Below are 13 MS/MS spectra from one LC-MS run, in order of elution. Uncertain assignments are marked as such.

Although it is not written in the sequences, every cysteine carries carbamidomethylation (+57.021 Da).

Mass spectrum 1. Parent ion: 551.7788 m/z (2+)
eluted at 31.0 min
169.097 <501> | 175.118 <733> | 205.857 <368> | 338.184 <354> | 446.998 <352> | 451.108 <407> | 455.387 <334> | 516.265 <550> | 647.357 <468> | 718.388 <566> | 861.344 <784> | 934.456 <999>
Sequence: APSEASSNLAR (confident)
Molecular formula: C44H75N15O18 | Calculated monoisotopic mass: 1101.5415 Da | Precursor neutral mass: 1101.543 Da
Peak assignments: 175.118: y1+, 647.357: y6+, 718.388: y7+, 934.456: y9+, 516.265: y10++, 169.097: b2+

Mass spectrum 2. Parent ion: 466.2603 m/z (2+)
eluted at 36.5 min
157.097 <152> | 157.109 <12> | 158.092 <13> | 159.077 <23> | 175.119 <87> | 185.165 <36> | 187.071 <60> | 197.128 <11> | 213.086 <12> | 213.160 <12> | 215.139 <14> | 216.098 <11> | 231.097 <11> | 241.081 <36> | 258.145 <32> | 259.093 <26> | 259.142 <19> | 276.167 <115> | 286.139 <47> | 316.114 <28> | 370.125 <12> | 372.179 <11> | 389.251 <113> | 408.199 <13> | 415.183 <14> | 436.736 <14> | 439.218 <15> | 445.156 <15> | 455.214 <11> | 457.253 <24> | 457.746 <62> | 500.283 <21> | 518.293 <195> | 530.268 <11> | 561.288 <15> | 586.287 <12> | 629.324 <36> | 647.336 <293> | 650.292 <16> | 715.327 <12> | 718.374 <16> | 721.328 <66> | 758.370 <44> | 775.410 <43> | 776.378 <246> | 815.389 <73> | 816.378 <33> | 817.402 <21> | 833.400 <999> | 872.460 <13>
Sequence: RPEFINR (possible)
Precursor neutral mass: 930.506 Da
Peak assignments: 175.119: y1+, 775.410: y6+, 530.268: b4+, 157.109: y1-H2O+, 158.092: y1-NH3+, 758.370: y6-NH3+, 457.253: precursor-H2O++, 457.746: precursor-NH3++

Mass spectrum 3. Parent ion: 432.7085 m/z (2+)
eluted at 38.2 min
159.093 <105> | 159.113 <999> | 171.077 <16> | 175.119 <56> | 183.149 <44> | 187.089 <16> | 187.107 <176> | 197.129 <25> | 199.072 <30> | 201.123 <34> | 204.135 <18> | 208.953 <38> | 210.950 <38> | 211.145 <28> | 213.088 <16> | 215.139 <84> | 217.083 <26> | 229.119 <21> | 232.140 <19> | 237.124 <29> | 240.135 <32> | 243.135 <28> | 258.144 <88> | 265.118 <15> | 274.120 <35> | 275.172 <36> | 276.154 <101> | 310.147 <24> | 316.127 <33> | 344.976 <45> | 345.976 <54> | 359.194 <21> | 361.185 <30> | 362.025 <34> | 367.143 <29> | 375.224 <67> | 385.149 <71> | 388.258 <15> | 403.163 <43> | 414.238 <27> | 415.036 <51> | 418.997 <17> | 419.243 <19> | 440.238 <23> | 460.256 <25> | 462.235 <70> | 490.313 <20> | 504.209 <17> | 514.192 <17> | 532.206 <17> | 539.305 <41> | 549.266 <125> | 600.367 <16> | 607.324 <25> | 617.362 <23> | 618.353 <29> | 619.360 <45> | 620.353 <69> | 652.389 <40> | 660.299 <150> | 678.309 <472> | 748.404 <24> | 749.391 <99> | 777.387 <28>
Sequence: SVESWEK (confident)
Molecular formula: C38H57N9O14 | Calculated monoisotopic mass: 863.4025 Da | Precursor neutral mass: 863.402 Da
Peak assignments: 276.154: y2+, 462.235: y3+, 549.266: y4+, 678.309: y5+, 187.107: b2+, 258.144: y2-H2O+, 660.299: y5-H2O+, 159.113: a2+, 199.072: internal-ES-H2O, 201.123: internal-VE-CO, 217.083: internal-ES, 229.119: internal-VE, 274.120: internal-SW, 316.127: internal-WE, 385.149: internal-ESW-H2O, 403.163: internal-ESW, 532.206: internal-ESWE, 159.093: immonium W

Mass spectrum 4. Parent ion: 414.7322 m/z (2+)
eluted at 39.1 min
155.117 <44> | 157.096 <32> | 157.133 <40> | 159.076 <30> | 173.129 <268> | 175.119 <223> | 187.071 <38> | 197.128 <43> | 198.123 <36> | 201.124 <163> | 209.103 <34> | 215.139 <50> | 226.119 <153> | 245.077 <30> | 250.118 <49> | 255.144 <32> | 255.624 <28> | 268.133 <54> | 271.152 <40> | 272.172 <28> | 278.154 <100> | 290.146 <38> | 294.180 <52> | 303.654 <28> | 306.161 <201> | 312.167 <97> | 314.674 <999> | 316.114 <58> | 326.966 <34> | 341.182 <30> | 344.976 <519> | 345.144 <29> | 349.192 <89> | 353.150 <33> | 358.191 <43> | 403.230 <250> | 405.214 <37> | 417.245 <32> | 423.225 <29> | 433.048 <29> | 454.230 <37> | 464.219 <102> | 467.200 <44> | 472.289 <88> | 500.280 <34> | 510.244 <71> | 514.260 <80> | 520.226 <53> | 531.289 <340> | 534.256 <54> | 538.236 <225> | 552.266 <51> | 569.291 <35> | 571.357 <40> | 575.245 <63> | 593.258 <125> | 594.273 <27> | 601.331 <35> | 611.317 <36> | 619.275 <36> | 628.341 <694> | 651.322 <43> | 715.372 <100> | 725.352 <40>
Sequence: LSPQIDR (confident)
Molecular formula: C35H61N11O12 | Calculated monoisotopic mass: 827.4501 Da | Precursor neutral mass: 827.450 Da
Peak assignments: 175.119: y1+, 290.146: y2+, 403.230: y3+, 531.289: y4+, 628.341: y5+, 314.674: y5++, 715.372: y6+, 358.191: y6++, 201.124: b2+, 514.260: y4-NH3+, 611.317: y5-NH3+, 306.161: y5-NH3++, 173.129: a2+, 198.123: internal-PQ-CO, 226.119: internal-PQ, 454.230: internal-PQID

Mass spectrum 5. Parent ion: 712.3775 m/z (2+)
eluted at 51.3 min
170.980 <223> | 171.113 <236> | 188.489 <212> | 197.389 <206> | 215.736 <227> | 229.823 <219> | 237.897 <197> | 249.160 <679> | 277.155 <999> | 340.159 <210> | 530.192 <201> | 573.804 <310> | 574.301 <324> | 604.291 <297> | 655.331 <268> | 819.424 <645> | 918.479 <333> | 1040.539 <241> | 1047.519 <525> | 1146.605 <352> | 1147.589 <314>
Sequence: LYVEVSKEEAQK selected as M+1 (confident)
Molecular formula: C63H103N15O22 | Calculated monoisotopic mass: 1421.7402 Da | Precursor neutral mass: 1422.740 Da (M+1 peak)
Peak assignments: 604.291: y5+, 819.424: y7+, 918.479: y8+, 1047.519: y9+, 1146.605: y10+, 573.804: y10++, 655.331: y11++, 277.155: b2+, 249.160: a2+, 574.301: y10++ 13C

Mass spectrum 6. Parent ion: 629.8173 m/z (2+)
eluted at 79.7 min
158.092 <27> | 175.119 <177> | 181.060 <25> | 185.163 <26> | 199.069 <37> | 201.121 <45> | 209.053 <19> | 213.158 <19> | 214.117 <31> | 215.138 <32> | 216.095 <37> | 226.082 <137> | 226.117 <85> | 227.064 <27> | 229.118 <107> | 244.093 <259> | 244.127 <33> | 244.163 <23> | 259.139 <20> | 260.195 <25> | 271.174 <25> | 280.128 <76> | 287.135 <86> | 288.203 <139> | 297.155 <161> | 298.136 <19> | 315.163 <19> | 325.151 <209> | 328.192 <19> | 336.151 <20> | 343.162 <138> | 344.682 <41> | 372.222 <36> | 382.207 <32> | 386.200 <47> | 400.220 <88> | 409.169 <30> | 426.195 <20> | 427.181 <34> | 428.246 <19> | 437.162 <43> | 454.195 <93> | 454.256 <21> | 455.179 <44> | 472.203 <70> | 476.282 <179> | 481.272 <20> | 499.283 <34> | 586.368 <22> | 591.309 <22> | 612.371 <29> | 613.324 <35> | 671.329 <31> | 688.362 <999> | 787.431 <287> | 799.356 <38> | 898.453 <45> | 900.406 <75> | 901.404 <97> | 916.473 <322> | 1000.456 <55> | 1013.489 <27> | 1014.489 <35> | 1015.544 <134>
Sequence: ENVEVPDSLTR (confident)
Molecular formula: C52H87N15O21 | Calculated monoisotopic mass: 1257.6201 Da | Precursor neutral mass: 1257.620 Da
Peak assignments: 175.119: y1+, 476.282: y4+, 591.309: y5+, 688.362: y6+, 344.682: y6++, 787.431: y7+, 916.473: y8+, 1015.544: y9+, 244.093: b2+, 343.162: b3+, 472.203: b4+, 158.092: y1-NH3+, 259.139: y2-NH3+, 372.222: y3-NH3+, 671.329: y6-NH3+, 226.082: b2-H2O+, 227.064: b2-NH3+, 325.151: b3-H2O+, 454.195: b4-H2O+, 455.179: b4-NH3+, 216.095: a2+, 315.163: a3+, 201.121: internal-SL, 214.117: internal-NV, 215.138: internal-LT, 229.118: internal-VE

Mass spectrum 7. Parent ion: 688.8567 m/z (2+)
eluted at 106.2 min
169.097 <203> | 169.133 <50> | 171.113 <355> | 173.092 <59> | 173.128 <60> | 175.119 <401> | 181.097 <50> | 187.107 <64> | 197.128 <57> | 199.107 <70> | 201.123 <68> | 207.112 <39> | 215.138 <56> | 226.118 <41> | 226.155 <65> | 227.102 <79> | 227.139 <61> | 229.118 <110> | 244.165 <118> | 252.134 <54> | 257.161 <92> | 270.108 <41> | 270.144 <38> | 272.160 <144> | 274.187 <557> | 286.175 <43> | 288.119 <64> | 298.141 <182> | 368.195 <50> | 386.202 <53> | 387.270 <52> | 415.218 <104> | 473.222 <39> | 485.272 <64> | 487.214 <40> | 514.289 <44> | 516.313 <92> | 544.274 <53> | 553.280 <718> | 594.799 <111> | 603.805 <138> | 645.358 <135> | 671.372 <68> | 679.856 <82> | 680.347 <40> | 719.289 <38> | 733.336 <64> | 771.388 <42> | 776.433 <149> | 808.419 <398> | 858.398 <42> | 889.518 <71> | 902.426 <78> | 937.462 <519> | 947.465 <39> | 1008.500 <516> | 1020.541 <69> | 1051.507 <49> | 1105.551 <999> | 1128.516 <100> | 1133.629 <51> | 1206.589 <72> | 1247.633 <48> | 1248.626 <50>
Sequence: GLTPAEYEEIVR (confident)
Molecular formula: C61H97N15O21 | Calculated monoisotopic mass: 1375.6983 Da | Precursor neutral mass: 1375.699 Da
Peak assignments: 175.119: y1+, 274.187: y2+, 387.270: y3+, 516.313: y4+, 645.358: y5+, 808.419: y6+, 937.462: y7+, 1008.500: y8+, 1105.551: y9+, 553.280: y9++, 1206.589: y10+, 603.805: y10++, 171.113: b2+, 272.160: b3+, 257.161: y2-NH3+, 544.274: y9-H2O++, 594.799: y10-H2O++, 244.165: a3+, 679.856: precursor-H2O++, 680.347: precursor-NH3++, 169.097: internal-PA, 181.097: internal-TP-H2O, 197.128: internal-LT-H2O, 199.107: internal-TP, 215.138: internal-LT, 252.134: internal-TPA-H2O, 270.144: internal-TPA, 298.141: internal-PAE, 719.289: internal-PAEYEE

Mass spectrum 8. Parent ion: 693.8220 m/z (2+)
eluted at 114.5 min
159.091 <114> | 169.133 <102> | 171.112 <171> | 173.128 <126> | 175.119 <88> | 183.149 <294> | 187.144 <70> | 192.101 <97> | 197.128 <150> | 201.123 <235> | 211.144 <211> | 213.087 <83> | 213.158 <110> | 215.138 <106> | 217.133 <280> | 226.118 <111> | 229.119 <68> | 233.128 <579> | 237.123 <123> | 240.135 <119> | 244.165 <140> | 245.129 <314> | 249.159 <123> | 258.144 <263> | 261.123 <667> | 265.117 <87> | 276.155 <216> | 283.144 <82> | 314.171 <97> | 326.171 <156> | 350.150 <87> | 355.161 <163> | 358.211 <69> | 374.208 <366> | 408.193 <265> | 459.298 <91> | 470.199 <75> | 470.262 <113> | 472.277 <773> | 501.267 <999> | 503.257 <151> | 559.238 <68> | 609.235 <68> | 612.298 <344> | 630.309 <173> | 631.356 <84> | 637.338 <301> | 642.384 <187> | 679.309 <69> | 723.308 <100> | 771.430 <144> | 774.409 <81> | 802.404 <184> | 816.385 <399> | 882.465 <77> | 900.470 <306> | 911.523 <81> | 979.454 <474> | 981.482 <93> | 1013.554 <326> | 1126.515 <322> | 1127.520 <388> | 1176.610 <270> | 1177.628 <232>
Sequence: YPFYWEPQEK (confident)
Molecular formula: C69H87N13O18 | Calculated monoisotopic mass: 1385.6292 Da | Precursor neutral mass: 1385.629 Da
Peak assignments: 276.155: y2+, 501.267: y4+, 630.309: y5+, 816.385: y6+, 979.454: y7+, 1126.515: y8+, 612.298: y9++, 261.123: b2+, 408.193: b3+, 258.144: y2-H2O+, 233.128: a2+, 355.161: internal-EPQ, 159.091: immonium W, 1127.520: y8+ 13C

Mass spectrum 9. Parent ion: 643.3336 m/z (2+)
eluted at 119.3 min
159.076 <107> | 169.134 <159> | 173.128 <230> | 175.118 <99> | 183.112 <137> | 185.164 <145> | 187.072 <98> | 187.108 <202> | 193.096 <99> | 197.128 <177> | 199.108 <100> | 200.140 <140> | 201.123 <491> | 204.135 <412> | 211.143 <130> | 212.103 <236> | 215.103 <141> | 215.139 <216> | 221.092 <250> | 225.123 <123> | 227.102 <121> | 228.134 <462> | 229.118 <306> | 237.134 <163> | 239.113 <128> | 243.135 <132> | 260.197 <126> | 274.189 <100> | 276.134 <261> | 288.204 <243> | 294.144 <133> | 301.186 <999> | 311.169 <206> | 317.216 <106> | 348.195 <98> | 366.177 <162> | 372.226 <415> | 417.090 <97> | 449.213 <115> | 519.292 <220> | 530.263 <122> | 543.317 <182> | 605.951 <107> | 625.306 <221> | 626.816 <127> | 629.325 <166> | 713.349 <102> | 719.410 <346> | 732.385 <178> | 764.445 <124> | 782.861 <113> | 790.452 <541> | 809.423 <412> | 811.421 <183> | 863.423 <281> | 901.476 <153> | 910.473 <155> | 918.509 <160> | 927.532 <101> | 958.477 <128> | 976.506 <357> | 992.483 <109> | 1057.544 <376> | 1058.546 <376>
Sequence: YGFQASLFAPGK (confident)
Molecular formula: C62H88N14O16 | Calculated monoisotopic mass: 1284.6503 Da | Precursor neutral mass: 1284.653 Da
Peak assignments: 204.135: y2+, 301.186: y3+, 372.226: y4+, 519.292: y5+, 719.410: y7+, 790.452: y8+, 918.509: y9+, 221.092: b2+, 187.108: y2-NH3+, 901.476: y9-NH3+, 193.096: a2+, 348.195: internal-SLF

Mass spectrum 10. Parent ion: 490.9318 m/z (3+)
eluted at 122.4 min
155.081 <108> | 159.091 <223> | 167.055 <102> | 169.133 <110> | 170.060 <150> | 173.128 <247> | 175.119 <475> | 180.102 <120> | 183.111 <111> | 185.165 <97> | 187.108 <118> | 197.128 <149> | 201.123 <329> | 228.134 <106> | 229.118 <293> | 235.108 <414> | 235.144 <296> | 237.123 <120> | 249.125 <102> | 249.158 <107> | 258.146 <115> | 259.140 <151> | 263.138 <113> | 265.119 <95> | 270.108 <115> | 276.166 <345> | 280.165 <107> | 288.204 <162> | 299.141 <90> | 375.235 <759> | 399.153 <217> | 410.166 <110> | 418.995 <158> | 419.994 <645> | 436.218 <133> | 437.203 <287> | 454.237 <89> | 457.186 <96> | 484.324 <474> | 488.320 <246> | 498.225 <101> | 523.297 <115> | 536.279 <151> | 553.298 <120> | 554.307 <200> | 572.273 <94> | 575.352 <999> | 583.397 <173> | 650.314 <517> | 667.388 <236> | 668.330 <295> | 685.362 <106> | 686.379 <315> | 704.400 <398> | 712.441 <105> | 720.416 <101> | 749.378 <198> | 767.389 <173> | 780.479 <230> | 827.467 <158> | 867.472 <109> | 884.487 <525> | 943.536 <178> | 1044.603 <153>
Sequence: QPVEVDVESLVTR (confident)
Molecular formula: C63H107N17O23 | Calculated monoisotopic mass: 1469.7726 Da | Precursor neutral mass: 1469.774 Da
Peak assignments: 175.119: y1+, 276.166: y2+, 375.235: y3+, 488.320: y4+, 575.352: y5+, 704.400: y6+, 454.237: b4+, 553.298: b5+, 668.330: b6+, 767.389: b7+, 259.140: y2-NH3+, 686.379: y6-H2O+, 436.218: b4-H2O+, 437.203: b4-NH3+, 536.279: b5-NH3+, 650.314: b6-H2O+, 749.378: b7-H2O+, 169.133: internal-PV-CO, 173.128: internal-SL-CO, 183.111: internal-SL-H2O, 197.128: internal-PV, 201.123: internal-SL, 229.118: internal-VE

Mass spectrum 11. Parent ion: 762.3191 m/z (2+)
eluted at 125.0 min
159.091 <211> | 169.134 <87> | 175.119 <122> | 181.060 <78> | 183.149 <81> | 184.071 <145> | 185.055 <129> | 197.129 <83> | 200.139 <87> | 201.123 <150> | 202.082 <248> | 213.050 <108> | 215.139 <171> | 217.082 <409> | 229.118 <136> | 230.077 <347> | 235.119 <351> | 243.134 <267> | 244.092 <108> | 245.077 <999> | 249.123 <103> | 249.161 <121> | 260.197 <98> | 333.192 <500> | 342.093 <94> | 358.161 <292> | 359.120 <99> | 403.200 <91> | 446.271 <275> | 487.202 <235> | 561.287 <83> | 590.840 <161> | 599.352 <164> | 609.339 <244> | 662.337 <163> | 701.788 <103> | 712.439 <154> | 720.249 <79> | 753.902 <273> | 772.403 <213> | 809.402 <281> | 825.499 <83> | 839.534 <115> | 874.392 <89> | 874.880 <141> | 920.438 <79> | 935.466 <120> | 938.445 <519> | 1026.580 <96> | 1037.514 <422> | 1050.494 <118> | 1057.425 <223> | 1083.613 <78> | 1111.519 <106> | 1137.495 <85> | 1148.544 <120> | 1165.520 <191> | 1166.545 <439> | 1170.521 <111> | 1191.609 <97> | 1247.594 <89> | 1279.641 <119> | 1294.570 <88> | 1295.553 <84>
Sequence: NDEDDYYYIWK (confident)
Molecular formula: C71H90N14O24 | Calculated monoisotopic mass: 1522.6252 Da | Precursor neutral mass: 1522.624 Da
Peak assignments: 333.192: y2+, 446.271: y3+, 609.339: y4+, 772.403: y5+, 935.466: y6+, 1050.494: y7+, 1165.520: y8+, 1294.570: y9+, 230.077: b2+, 359.120: b3+, 213.050: b2-NH3+, 342.093: b3-NH3+, 202.082: a2+, 159.091: immonium W

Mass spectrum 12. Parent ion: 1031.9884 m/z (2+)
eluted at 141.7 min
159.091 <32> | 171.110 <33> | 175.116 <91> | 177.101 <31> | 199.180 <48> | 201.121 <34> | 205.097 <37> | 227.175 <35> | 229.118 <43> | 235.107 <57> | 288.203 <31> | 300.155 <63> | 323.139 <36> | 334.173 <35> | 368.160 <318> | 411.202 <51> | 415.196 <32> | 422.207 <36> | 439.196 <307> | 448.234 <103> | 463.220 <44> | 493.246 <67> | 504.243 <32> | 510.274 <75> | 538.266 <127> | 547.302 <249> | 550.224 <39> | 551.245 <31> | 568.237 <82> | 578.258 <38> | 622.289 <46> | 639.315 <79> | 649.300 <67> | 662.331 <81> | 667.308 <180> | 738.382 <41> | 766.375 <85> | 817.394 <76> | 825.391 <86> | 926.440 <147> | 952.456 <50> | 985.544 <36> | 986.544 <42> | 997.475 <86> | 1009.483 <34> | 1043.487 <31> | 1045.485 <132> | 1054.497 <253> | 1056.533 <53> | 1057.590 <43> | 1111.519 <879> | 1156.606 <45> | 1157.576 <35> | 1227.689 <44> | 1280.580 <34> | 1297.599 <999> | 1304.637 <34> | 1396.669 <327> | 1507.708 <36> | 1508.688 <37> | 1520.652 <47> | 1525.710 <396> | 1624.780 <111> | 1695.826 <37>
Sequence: GFYAVEVWGGATYDVCLR (confident)
Molecular formula: C95H135N23O27S | Calculated monoisotopic mass: 2061.9618 Da | Precursor neutral mass: 2061.962 Da
Peak assignments: 175.116: y1+, 288.203: y2+, 448.234: y3+, 547.302: y4+, 662.331: y5+, 825.391: y6+, 926.440: y7+, 997.475: y8+, 1054.497: y9+, 1111.519: y10+, 1297.599: y11+, 649.300: y11++, 1396.669: y12+, 1525.710: y13+, 1624.780: y14+, 1695.826: y15+, 205.097: b2+, 368.160: b3+, 439.196: b4+, 538.266: b5+, 667.308: b6+, 766.375: b7+, 952.456: b8+, 1009.483: b9+, 1280.580: y11-NH3+, 1507.708: y13-H2O+, 1508.688: y13-NH3+, 177.101: a2+, 411.202: a4+, 510.274: a5+, 639.315: a6+, 738.382: a7+, 229.118: internal-VE, 235.107: internal-YA, 300.155: internal-AVE, 415.196: internal-EVW, 463.220: internal-YAVE, 159.091: immonium W

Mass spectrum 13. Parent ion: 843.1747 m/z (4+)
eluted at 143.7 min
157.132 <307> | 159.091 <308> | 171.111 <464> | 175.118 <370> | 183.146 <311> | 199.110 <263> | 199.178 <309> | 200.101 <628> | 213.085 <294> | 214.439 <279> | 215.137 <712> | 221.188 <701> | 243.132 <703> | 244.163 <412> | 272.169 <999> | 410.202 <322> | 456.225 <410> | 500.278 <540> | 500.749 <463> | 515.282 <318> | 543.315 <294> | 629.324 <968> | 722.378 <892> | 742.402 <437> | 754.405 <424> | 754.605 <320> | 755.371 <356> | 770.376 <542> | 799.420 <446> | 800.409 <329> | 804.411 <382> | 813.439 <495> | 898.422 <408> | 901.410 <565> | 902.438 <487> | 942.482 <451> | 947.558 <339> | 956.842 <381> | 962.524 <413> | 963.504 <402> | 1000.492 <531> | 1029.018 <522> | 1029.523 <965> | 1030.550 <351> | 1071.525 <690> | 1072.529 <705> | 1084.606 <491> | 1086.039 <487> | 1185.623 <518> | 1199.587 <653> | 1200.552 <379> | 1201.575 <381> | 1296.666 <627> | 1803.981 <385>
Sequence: IPGGMISNMVAQLMEAN(deam)ALDKIEEALEEVPR (likely); else IPGGMISNMVAQ(deam)LMEANALDKIEEALEEVPR (unlikely)
Precursor neutral mass: 3368.670 Da
Peak assignments under the best match: 175.118: y1+, 272.169: y2+, 500.278: y4+, 629.324: y5+, 742.402: y6+, 813.439: y7+, 942.482: y8+, 1086.039: y19++, 456.225: b5+, 770.376: b8+, 901.410: b9+, 1000.492: b10+, 1071.525: b11+, 1199.587: b12+, 183.146: a2+, 1072.529: b11+ 13C

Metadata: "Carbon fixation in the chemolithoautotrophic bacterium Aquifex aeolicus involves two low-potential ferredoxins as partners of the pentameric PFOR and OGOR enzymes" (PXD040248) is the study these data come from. The sample was prepared from Aquifex aeolicus. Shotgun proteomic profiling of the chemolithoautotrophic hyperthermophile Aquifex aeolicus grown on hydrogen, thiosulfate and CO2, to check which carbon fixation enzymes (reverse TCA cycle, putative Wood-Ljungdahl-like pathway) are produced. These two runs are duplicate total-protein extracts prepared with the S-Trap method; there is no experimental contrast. The sample: strain: VF5; material: cells; medium: SME mineral medium with thiosulfate under H2/CO2; time: late exponential phase; extract: total protein extract (5% SDS), S-Trap digestion. The protease used was trypsin. MS/MS on Q Exactive, fragmentation by HCD.